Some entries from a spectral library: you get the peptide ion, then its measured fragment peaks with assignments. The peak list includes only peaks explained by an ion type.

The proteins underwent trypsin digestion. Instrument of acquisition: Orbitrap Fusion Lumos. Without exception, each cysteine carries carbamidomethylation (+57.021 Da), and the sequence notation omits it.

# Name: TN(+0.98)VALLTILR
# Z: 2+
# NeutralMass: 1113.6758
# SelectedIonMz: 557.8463
mass/charge   rel. int.  annotation
    175.119         779          y1
    189.087         158          a2
    199.071          85      b2-H2O
    217.082         653          b2
    271.178         308      y2-NH3
    288.202         103          y2
    316.152         312          b3
    387.191         161          b4
    401.293          82          y3
    502.337         395          y4
    615.423         736          y5
    728.507         759          y6
    799.545         999          y7
    898.614         331          y8
Confidence: 0.98

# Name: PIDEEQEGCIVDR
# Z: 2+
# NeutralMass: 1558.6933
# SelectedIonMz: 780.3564
mass/charge   rel. int.  annotation
    175.119         999          y1
    183.149         903          a2
    185.162         136  int(IV-CO)
    201.124         233  int(ID-CO)
    211.143         153          b2
    213.160         166     int(IV)
    229.118         186     int(ID)
    245.075         205     int(DE)
    326.171         481          b3
    502.299         165          y4
    694.310         170      b6-H2O
    719.349         482          y6
    848.393         500          y7
    959.424         308      y8-NH3
    976.455         468          y8
   1105.488         340          y9
   1234.532         393         y10
   1349.557         992         y11
   1462.638         278         y12
Confidence: 0.99

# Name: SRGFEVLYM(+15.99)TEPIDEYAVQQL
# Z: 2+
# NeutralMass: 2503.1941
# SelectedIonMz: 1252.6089
mass/charge   rel. int.  annotation
    242.150         323      y2-H2O
    243.135         554      y2-NH3
    260.161         351          y2
    326.171         431    int(PID)
    370.209         709      y3-H2O
    371.196         301      y3-NH3
    388.219         177          y3
    408.139         167    int(DEY)
    455.212         426   int(EPID)
    577.273         368          b5
    618.277         195  int(PIDEY)
    676.340         443          b6
    789.422         415          b7
    924.496         480          a8
    952.495         468          b8
   1099.544         196          b9
   1265.614         735   b11-CH4SO
   1329.615         999         b11
   1539.734         195         b13
   1590.774         329   b14-CH4SO
   1783.844         200         b15
Confidence: 0.99